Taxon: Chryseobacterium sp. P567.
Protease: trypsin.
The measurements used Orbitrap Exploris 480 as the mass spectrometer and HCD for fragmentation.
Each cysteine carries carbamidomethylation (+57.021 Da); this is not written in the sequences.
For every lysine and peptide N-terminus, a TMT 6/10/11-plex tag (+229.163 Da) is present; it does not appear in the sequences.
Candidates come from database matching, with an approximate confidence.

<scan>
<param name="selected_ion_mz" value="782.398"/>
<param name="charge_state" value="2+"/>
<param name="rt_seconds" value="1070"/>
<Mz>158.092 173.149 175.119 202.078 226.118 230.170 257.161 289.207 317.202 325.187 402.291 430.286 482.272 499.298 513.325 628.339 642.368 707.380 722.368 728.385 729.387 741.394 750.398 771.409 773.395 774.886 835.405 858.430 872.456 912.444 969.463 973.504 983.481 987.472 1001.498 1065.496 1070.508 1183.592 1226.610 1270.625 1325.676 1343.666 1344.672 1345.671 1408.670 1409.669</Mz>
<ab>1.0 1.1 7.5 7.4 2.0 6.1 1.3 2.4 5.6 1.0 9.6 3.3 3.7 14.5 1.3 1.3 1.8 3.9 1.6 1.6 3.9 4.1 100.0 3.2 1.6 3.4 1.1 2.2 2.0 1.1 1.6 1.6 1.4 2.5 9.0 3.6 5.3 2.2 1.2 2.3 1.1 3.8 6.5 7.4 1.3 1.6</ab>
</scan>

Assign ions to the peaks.
175.119 y1 | 499.298 y5 | 628.339 y6 | 729.387 y7 | 858.430 y8 | 987.472 y9 | 317.202 b1 | 430.286 b2 | 835.405 b5 | 1065.496 b7 | 158.092 y1-NH3 | 257.161 y2-NH3 | 482.272 y5-NH3 | 969.463 y9-H2O | 1070.508 y10-CH4SO | 1183.592 y11-CH4SO | 513.325 b3-CH4SO | 642.368 b4-CH4SO | 771.409 b5-CH4SO | 872.456 b6-CH4SO | 1001.498 b7-CH4SO | 1226.610 b10-CH4SO | 1325.676 b11-CH4SO | 289.207 a1 | 402.291 a2 | 750.398 prec-CH4SO++ | 773.395 prec-H2O++ | 226.118 internal-PGA | 325.187 internal-PGAV | 230.170 intact tag

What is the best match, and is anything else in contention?
SIM[Oxidation]EETEPGAVR - very high

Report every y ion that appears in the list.
y1, y5, y6, y7, y8 and y9.

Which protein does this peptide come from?
Ferritin-like domain-containing protein (EU348_22210, A0A411DTP0, Chryseobacterium indologenes), residues 114 to 125.

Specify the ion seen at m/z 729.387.
m/z 729.387: y7, the last 7 residues (TEPGAVR), charge 1+.

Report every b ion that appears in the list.
b1, b2, b5 and b7.